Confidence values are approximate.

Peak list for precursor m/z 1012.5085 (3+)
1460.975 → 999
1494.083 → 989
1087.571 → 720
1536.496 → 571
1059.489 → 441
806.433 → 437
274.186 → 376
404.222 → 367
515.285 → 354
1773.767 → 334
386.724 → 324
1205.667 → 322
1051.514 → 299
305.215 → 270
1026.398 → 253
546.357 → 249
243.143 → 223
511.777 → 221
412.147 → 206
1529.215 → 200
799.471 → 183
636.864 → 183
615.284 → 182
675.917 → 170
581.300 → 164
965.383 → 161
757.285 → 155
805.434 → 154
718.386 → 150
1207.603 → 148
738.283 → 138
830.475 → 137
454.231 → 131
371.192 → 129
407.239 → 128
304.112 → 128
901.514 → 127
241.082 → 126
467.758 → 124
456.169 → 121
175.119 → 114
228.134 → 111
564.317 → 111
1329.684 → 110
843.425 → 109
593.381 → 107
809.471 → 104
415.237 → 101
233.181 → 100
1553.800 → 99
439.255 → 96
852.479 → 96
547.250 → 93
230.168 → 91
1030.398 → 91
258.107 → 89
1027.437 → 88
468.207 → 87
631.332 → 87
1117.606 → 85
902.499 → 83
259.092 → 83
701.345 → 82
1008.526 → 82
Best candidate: [TMTpro]-LQMEAGLC[Carbamidomethyl]EEQLNQADALLQSDVR
Match confidence: 0.90
Runners-up: -
Elemental formula: C120[13C]7H212N34[15N]2O45S2
Intensity explained: 25%
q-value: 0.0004
Observed mass: 3034.504 Da
Residues the ladder does not order: L1-Q2, M3-E4, A5-G6, L7-C8, E9-L12, N13-Q14, A15-D16, L18-D22
Fragment annotation: 175.119 (y1), 274.186 (y2), 830.475 (y7), 901.514 (y8), 1087.571 (y10), 1329.684 (y12), 1051.514 (y18^2), 546.357 (b2), 806.433 (b4), 1207.603 (b8), 1553.800 (y14-NH3), 258.107 (internal-EAG), 371.192 (internal-EQL), 305.215 (whole tag)

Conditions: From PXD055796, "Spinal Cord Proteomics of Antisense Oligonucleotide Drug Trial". Sample origin: Homo sapiens. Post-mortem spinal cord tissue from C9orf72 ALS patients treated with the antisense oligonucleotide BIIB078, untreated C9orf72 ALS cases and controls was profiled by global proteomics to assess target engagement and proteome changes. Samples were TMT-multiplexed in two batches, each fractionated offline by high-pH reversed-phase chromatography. Sample details: run type: fraction series; material: spinal cord tissue; extract: high-pH reversed-phase peptide fraction; fraction: 58. Digestion protease: trypsin. MS instrument: Orbitrap Astral | fragmentation: HCD.